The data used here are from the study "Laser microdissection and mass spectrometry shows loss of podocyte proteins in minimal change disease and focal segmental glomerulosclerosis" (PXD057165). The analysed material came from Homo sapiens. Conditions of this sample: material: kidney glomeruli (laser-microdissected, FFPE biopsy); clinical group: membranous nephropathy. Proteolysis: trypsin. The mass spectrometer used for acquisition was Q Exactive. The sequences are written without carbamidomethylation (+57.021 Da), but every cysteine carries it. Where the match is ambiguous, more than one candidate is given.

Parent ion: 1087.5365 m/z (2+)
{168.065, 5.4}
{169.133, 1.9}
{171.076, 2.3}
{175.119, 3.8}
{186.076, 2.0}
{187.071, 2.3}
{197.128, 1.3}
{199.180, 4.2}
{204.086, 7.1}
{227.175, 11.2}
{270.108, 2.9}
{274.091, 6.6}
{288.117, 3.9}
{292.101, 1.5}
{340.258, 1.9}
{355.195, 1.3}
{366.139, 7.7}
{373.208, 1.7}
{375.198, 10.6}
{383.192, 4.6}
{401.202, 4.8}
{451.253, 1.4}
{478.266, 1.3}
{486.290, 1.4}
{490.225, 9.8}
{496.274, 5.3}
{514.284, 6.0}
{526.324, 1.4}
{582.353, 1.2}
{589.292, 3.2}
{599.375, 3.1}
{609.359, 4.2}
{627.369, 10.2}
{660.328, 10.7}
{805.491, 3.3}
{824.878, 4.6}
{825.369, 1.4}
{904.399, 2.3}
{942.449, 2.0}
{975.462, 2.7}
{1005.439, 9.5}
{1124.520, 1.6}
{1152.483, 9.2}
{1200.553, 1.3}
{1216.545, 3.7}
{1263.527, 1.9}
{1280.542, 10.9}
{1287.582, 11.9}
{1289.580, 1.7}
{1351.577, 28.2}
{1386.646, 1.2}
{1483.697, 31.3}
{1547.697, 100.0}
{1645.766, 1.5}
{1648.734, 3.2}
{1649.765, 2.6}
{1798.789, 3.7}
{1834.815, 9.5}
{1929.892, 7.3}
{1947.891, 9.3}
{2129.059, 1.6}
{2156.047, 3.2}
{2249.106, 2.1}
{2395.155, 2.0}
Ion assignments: 175.12 is y1 | 375.20 is y3 | 490.23 is y4 | 589.29 is y5 | 660.33 is y6 | 904.40 is y8 | 1005.44 is y9 | 1152.48 is y10 | 1280.54 is y11 | 1351.58 is y12 | 1547.70 is y14 | 1648.73 is y15 | 824.88 is y15++ | 1834.82 is y17 | 1947.89 is y18 | 227.18 is b2 | 340.26 is b3 | 526.32 is b5 | 627.37 is b6 | 1216.55 is y11-CH4SO | 1287.58 is y12-CH4SO | 1386.65 is y13-CH4SO | 1483.70 is y14-CH4SO | 1929.89 is y18-H2O | 609.36 is b6-H2O | 199.18 is a2 | 599.38 is a6 | 169.13 is PV-CO internal | 187.07 is Q(deam)G internal | 197.13 is PV internal | 270.11 is Q(deam)GT-H2O internal | 288.12 is Q(deam)GT internal | 355.20 is GTPV internal | 401.20 is LQ(deam)GT internal
Call: ILLQ(deam)GTPVAQM(ox)TEDAVDAER
Confidence in the match: high
Monoisotopic mass: 2173.0573 Da; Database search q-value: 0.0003; Organism: Homo sapiens; Residues whose order the peaks leave open: Q4-G5, P7-V8, E13-D14, A18-E19